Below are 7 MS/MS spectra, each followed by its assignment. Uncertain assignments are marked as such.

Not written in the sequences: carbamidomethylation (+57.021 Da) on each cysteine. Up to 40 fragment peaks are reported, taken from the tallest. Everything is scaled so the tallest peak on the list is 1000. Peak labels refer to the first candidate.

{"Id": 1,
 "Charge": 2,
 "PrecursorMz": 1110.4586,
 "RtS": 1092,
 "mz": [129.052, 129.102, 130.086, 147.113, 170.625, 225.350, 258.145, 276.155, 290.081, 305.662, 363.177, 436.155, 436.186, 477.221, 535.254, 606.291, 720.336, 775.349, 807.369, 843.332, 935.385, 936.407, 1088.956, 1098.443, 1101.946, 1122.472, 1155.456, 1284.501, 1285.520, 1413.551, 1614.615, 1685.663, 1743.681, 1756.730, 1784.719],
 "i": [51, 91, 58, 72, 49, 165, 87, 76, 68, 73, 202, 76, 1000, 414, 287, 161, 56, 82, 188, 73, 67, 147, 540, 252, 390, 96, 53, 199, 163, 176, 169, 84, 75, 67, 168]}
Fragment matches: 147.113 (y1 +K) | 276.155 (y2 +E) | 436.186 (y3 +C) | 535.254 (y4 +V) | 606.291 (y5 +A) | 720.336 (y6 +N) | 807.369 (y7 +S) | 936.407 (y8 +E) | 1122.472 (y10 +GE) | 1285.520 (y11 +Y) | 1743.681 (y15) | 363.177 (b2 +(+43.01)-YR) | 477.221 (b3 +N) | 775.349 (b6 +PSN) | 935.385 (b7 +C) | 1098.443 (b8 +Y) | 1155.456 (b9 +G) | 1284.501 (b10 +E) | 1413.551 (b11 +E) | 1614.615 (b13 +SN) | 1685.663 (b14 +A) | 843.332 (b14 2+) | 1784.719 (b15 +V) | 129.102 (y1-H2O) | 130.086 (y1-NH3) | 258.145 (y2-H2O) | 1756.730 (a15) | 1101.946 (precursor-NH3 2+) | 290.081 (CE internal)
Top candidate: (+43.01)-YRNPSNCYGEESNAVCEK, fairly confident

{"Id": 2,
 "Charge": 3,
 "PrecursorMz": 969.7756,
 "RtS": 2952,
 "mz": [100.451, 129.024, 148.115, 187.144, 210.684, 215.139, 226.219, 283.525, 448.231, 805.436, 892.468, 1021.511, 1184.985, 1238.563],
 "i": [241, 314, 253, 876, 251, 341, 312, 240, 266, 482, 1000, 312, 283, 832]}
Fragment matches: 448.231 (y3 +SWR) | 805.436 (y6 +PLF) | 892.468 (y7 +S) | 1021.511 (y8 +E) | 1238.563 (y10 +GC) | 215.139 (b2 +TI) | 187.144 (a2)
Top candidate: TIAQIGDSM(+15.99)ALTCSTTGCESPLFSWR isolated at M+2, tentative; alternatively TIAQ(+0.98)IGDSM(+15.99)ALTCSTTGCESPLFSWR isolated at M+1, doubtful

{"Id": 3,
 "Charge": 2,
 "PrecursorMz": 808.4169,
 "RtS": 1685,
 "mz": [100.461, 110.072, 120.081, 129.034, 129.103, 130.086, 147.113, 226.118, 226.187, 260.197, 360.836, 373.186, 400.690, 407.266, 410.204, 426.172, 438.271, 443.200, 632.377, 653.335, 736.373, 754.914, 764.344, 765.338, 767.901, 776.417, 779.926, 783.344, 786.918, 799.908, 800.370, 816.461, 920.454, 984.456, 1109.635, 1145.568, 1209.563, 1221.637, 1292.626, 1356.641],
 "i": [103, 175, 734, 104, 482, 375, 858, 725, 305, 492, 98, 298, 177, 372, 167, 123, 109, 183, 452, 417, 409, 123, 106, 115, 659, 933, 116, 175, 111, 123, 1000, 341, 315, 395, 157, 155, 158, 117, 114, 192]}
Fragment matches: 147.113 (y1 +K) | 260.197 (y2 +I) | 407.266 (y3 +F) | 632.377 (y5 +PQ) | 816.461 (y7 +PS) | 443.200 (b3 +(+43.01)-NRE) | 653.335 (b5 +PL) | 800.370 (b6 +M(+15.99)) | 400.690 (b6 2+) | 984.456 (b8 +PS) | 1209.563 (b10 +PQ) | 1356.641 (b11 +F) | 129.103 (y1-H2O) | 130.086 (y1-NH3) | 1109.635 (y10-CH4SO) | 426.172 (b3-NH3) | 736.373 (b6-CH4SO) | 783.344 (b6-NH3) | 920.454 (b8-CH4SO) | 1145.568 (b10-CH4SO) | 776.417 (precursor-CH4SO 2+) | 799.908 (precursor-NH3 2+) | 226.118 (PQ internal) | 373.186 (PQF internal) | 410.204 (PSPQ internal) | 120.081 (immonium F)
Top candidate: (+43.01)-NREPLM(+15.99)PSPQFIK, leaning

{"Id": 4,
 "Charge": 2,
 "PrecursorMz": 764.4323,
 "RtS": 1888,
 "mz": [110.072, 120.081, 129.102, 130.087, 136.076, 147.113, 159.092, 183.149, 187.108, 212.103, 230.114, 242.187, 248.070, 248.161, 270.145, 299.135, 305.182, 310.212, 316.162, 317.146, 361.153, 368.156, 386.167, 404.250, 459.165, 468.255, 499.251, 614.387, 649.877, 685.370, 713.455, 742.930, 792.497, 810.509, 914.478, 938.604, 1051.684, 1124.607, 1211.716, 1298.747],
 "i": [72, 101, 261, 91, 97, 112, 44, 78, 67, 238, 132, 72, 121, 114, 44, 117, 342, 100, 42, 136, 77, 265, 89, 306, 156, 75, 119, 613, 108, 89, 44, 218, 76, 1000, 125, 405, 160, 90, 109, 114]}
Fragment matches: 147.113 (y1 +K) | 248.161 (y2 +T) | 305.182 (y3 +G) | 404.250 (y4 +V) | 614.387 (y6 +PI) | 713.455 (y7 +V) | 810.509 (y8 +P) | 938.604 (y9 +K) | 1051.684 (y10 +L) | 1211.716 (y11 +C) | 1298.747 (y12 +S) | 649.877 (y12 2+) | 230.114 (b2 +(+43.01)-SV) | 317.146 (b3 +S) | 914.478 (b8) | 1124.607 (b10 +PI) | 129.102 (y1-H2O) | 130.087 (y1-NH3) | 792.497 (y8-H2O) | 212.103 (b2-H2O) | 299.135 (b3-H2O) | 459.165 (b4-H2O) | 187.108 (VS internal) | 242.187 (LK internal) | 248.070 (SC internal) | 310.212 (VPI internal) | 361.153 (SCL internal)
Top candidate: (+43.01)-SVSCLKPVPIVGTK, fairly confident

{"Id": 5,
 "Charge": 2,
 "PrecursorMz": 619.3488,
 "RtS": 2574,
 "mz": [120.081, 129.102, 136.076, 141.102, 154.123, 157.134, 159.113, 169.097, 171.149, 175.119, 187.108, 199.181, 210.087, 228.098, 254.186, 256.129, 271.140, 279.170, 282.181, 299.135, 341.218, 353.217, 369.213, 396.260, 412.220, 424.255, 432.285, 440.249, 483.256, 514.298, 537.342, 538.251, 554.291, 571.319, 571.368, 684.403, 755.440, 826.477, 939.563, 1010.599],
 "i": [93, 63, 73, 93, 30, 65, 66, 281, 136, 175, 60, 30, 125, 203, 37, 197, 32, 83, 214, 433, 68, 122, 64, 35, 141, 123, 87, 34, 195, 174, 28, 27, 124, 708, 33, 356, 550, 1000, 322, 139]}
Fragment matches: 175.119 (y1 +R) | 514.298 (y4 +PIE) | 571.319 (y5 +G) | 684.403 (y6 +L) | 755.440 (y7 +A) | 826.477 (y8 +A) | 939.563 (y9 +I) | 1010.599 (y10 +A) | 228.098 (b2 +(+43.01)-SP) | 299.135 (b3 +A) | 412.220 (b4 +I) | 483.256 (b5 +A) | 554.291 (b6 +A) | 210.087 (b2-H2O) | 271.140 (a3) | 141.102 (PA-CO internal) | 169.097 (PA internal) | 282.181 (PAI internal) | 353.217 (PAIA internal) | 424.255 (PAIAA internal) | 537.342 (PAIAAL internal)
Top candidate: (+43.01)-SPAIAALGPIER, fairly confident

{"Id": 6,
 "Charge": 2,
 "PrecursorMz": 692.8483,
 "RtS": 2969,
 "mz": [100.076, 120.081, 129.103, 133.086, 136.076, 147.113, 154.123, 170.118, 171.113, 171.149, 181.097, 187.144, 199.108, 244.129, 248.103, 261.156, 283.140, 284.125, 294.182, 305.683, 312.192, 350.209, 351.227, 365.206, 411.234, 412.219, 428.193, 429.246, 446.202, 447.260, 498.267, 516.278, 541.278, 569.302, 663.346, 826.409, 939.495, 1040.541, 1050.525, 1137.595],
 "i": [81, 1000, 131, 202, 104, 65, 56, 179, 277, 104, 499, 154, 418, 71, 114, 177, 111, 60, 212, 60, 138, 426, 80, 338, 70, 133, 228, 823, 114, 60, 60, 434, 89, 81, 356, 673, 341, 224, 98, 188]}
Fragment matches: 147.113 (y1 +K) | 261.156 (y2 +N) | 429.246 (y4 +PA) | 516.278 (y5 +S) | 663.346 (y6 +F) | 826.409 (y7 +Y) | 939.495 (y8 +I) | 1040.541 (y9 +T) | 1137.595 (y10 +P) | 569.302 (y10 2+) | 248.103 (b2 +(+43.01)-GF) | 446.202 (b4 +PT) | 129.103 (y1-H2O) | 244.129 (y2-NH3) | 411.234 (y4-H2O) | 412.219 (y4-NH3) | 498.267 (y5-H2O) | 428.193 (b4-H2O) | 541.278 (b5-H2O) | 171.113 (PT-CO internal) | 181.097 (PT-H2O internal) | 199.108 (PT internal) | 283.140 (PAN internal) | 294.182 (PTI-H2O internal) | 312.192 (PTI internal) | 120.081 (immonium F) | 136.076 (immonium Y)
Top candidate: (+43.01)-GFPTIYFSPANK, fairly confident

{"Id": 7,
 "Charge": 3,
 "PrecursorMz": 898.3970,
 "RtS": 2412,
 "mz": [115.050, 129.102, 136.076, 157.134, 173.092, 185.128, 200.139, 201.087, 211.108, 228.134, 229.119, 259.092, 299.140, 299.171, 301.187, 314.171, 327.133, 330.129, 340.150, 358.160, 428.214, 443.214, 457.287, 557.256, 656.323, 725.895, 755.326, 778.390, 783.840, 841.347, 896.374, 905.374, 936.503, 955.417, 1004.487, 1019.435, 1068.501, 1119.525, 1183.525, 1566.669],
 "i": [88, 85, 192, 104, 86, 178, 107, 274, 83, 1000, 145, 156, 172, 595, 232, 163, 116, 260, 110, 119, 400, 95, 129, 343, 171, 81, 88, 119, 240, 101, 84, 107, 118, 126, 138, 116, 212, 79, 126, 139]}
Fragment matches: 301.187 (y3 +PGK) | 457.287 (y4 +R) | 1068.501 (y9) | 1183.525 (y10 +D) | 755.326 (y13 2+ +PND) | 1566.669 (y14 +G) | 783.840 (y14 2+) | 841.347 (y15 2+ +D) | 905.374 (y16 2+ +Q) | 1019.435 (y18 2+ +EV) | 115.050 (b1 +(+43.01)-A) | 228.134 (b2 +L) | 299.171 (b3 +A) | 428.214 (b4 +E) | 557.256 (b5 +E) | 656.323 (b6 +V) | 129.102 (y1-H2O) | 1119.525 (y10-CH4SO) | 896.374 (y16-H2O 2+) | 200.139 (a2) | 157.134 (LA-CO internal) | 173.092 (AE-CO internal) | 185.128 (LA internal) | 201.087 (AE internal) | 211.108 (EV-H2O internal) | 229.119 (EV internal) | 259.092 (EE internal) | 314.171 (LAE internal) | 330.129 (AEE internal) | 340.150 (EEV-H2O internal) | 358.160 (EEV internal) | 443.214 (LAEE internal)
Top candidate: (+43.01)-ALAEEVEVQDGPNDDGEM(+15.99)FMRPGK, leaning; alternatively (+43.01)-ALAEEVEVQDGPNDDGEMFM(+15.99)RPGK, doubtful

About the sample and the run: In terms of species, the sample is from Mus musculus. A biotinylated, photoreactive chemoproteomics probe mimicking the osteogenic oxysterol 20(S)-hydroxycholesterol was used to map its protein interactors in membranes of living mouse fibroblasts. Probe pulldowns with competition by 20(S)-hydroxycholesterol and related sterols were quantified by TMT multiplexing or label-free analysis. The sample: strain: NIH3T3; material: cell lysate; extract: biotinylated 20(S)-hydroxycholesterol probe pulldown. Digestion enzyme: trypsin. The method of fragmentation was HCD.